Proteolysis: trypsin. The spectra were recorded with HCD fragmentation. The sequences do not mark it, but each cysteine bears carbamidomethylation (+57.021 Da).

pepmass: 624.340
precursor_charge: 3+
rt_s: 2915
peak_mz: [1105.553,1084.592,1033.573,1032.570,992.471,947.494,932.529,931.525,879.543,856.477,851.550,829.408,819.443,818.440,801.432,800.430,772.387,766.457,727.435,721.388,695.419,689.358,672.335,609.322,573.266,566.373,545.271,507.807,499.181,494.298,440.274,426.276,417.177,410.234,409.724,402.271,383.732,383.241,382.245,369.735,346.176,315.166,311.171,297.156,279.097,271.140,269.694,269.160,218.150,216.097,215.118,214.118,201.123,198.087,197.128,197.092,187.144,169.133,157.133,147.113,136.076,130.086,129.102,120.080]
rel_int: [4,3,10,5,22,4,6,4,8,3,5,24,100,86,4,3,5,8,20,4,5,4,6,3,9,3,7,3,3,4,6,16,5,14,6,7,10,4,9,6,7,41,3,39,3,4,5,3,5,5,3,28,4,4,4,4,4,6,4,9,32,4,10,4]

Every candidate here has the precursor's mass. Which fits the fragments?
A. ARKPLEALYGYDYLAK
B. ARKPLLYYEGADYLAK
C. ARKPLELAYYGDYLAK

Answer: A, ARKPLEALYGYDYLAK.

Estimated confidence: near certain, 99%
Fragment matches: 147.113 is y1; 218.150 is y2; 494.298 is y4; 609.322 is y5; 772.387 is y6; 829.408 is y7; 992.471 is y8; 1105.553 is y9; 566.373 is b5; 695.419 is b6; 766.457 is b7; 383.732 is b7^2; 879.543 is b8; 440.274 is b8^2; 689.358 is b12^2; 129.102 is y1-H2O; 130.086 is y1-NH3; 201.123 is y2-NH3; 851.550 is a8; 499.181 is int(YGYD); 136.076 is imm Y
Probable co-eluting peptide: VNTIPGFDGVVK, charge 2, m/z 623.35; its peaks: 214.118 is b2; 315.166 is b3; 402.271 is y4; 721.388 is y7; 818.440 is y8; 931.525 is y9; 1032.570 is y10